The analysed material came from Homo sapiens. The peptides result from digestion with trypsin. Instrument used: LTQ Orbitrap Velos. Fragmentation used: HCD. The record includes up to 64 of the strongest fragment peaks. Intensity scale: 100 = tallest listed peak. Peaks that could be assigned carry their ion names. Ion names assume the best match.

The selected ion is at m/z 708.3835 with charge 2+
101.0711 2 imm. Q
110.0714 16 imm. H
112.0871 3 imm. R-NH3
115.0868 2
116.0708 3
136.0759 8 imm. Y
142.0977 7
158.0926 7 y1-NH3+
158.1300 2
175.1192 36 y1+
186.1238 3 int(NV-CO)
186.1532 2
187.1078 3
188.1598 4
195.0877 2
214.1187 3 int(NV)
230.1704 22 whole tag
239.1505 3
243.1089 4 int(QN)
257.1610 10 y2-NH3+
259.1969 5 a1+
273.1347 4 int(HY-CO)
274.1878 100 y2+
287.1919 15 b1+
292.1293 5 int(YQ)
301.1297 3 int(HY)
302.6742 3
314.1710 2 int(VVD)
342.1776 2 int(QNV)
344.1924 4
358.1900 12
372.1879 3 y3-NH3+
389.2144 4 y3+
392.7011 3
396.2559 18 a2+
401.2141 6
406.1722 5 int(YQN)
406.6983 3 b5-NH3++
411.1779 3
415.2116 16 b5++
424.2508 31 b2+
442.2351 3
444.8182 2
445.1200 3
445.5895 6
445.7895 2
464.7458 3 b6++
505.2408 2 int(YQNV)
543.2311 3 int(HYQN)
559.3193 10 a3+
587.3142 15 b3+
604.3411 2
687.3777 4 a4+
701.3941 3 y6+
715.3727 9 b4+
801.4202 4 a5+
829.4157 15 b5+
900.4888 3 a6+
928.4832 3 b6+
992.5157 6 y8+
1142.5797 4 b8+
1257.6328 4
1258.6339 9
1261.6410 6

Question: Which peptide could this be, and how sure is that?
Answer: [+229.1629]-GHYQNVVDVR
Confidence: high, 99%